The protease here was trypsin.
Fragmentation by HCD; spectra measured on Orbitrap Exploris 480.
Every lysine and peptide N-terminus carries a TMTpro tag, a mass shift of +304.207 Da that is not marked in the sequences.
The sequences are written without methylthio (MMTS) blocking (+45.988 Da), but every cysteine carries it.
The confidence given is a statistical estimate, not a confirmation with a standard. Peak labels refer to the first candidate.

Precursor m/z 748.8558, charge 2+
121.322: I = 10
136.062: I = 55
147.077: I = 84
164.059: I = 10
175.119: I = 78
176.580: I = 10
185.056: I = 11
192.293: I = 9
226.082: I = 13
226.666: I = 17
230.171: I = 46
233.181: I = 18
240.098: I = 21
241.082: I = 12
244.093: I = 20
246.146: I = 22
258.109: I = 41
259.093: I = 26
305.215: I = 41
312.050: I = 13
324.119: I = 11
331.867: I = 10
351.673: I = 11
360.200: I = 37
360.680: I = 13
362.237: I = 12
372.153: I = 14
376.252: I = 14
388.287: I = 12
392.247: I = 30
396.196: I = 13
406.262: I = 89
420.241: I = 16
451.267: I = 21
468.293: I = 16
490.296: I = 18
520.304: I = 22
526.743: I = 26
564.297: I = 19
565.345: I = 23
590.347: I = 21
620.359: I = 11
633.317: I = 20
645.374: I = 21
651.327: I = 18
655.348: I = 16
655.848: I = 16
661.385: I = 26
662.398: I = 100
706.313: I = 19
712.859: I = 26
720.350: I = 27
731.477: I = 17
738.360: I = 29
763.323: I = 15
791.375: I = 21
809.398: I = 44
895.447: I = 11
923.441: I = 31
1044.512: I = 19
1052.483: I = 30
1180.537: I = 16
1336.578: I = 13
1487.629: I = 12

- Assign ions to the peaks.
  {"147.077": "y1 +Q", "246.146": "y2 +V", "420.241": "b1 +D", "564.297": "b3 +SG", "651.327": "b4 +S", "738.360": "b5 +S", "809.398": "b6 +A", "923.441": "b7 +N", "1052.483": "b8 +E", "1180.537": "b9 +Q", "633.317": "b4-H2O", "720.350": "b5-H2O", "392.247": "a1", "895.447": "a7", "372.153": "internal NEQ", "305.215": "cleaved tag"}

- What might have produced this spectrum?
  DSGSSANEQAVQ
P(correct): 0.99

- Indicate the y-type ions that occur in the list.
  y1 and y2.

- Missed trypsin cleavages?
  Zero.

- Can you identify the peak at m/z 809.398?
  For m/z 809.398, the assignment is b6: the first 6 residues (DSGSSA), charge 1+.